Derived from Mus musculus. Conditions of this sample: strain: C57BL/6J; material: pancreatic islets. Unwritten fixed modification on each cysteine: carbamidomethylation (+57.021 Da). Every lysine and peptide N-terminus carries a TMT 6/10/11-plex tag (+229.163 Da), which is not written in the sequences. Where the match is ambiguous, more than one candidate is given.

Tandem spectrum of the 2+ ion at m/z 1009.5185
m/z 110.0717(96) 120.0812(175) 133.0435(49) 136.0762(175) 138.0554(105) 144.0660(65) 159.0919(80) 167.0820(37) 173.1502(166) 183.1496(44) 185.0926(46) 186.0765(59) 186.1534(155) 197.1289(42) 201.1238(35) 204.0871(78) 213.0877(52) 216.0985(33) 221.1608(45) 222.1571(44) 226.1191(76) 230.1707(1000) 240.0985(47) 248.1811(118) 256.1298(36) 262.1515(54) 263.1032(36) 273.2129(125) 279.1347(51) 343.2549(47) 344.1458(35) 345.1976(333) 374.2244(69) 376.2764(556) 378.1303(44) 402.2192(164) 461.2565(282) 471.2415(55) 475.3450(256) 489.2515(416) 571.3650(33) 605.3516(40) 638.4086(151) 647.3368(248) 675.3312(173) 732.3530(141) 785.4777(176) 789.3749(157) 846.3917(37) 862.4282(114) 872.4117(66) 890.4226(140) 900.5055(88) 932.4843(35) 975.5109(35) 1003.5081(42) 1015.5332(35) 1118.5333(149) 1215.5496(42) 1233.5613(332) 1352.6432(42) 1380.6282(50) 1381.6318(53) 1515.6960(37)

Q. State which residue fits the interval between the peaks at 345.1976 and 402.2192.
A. The residue mass of glycine (G) is 57.0215, which matches the gap of 57.0216.

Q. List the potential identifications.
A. N(deam)GSWGGTLDDFYVK
Probability: 0.99
Next best: -

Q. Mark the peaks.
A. y(1) (376.2764), y(2) (475.3450), y(3) (638.4086), y(4) (785.4777), y(5) (900.5055), y(6) (1015.5332), b(1) (345.1976), b(2) (402.2192), b(3) (489.2515), b(4) (675.3312), b(5) (732.3530), b(6) (789.3749), b(7) (890.4226), b(8) (1003.5081), b(9) (1118.5333), b(10) (1233.5613), b(11) (1380.6282), b(3)-H2O (471.2415), b(7)-H2O (872.4117), b(10)-H2O (1215.5496), a(2) (374.2244), a(3) (461.2565), a(4) (647.3368), a(7) (862.4282), a(8) (975.5109), a(11) (1352.6432), internal GGT (216.0985), internal DF (263.1032), internal LDD (344.1458), internal DDF (378.1303), immonium F (120.0812), immonium Y (136.0762), immonium W (159.0919), intact tag (230.1707), b(11) 13C (1381.6318)

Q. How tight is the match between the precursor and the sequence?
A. The theoretical m/z is 1009.5172, which gives an error of +1.3 ppm.

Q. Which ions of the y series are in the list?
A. y1, y2, y3, y4, y5 and y6.

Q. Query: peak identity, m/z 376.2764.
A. Peak at m/z 376.2764, assigned y(1): the last residue (K), charge 1+.

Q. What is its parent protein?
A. Inactive serine protease PAMR1 (Pamr1, Q8BU25), residues 96 to 109.